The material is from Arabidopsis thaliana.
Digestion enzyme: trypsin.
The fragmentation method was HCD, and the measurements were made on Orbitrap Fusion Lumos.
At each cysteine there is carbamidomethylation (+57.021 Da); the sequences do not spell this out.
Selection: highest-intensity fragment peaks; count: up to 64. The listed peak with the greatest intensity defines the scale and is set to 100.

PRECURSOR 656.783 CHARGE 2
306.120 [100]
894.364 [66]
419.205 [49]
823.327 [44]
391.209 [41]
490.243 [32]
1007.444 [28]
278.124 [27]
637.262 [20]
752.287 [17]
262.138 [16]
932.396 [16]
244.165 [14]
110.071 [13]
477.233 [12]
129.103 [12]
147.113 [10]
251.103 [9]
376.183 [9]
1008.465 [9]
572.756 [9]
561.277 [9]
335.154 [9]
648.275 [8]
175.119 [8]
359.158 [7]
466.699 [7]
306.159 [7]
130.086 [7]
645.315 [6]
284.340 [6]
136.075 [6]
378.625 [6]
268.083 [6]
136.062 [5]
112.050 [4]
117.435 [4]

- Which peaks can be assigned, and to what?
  [(147.113, "y1 +K"), (262.138, "y2 +D"), (376.183, "y3 +N"), (477.233, "y4 +T"), (637.262, "y5 +C"), (752.287, "y6 +D"), (823.327, "y7 +A"), (894.364, "y8 +A"), (1007.444, "y9 +L"), (572.756, "y10++ +H"), (306.120, "b3 +[Gln->pyro-Glu]-QGH"), (419.205, "b4 +L"), (490.243, "b5 +A"), (561.277, "b6 +A"), (129.103, "y1-H2O"), (130.086, "y1-NH3"), (359.158, "y3-NH3"), (278.124, "a3"), (391.209, "a4"), (648.275, "prec-NH3++"), (110.071, "immonium H")]

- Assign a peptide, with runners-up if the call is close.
  1. [Gln->pyro-Glu]-QGHLAADCTNDK - 99%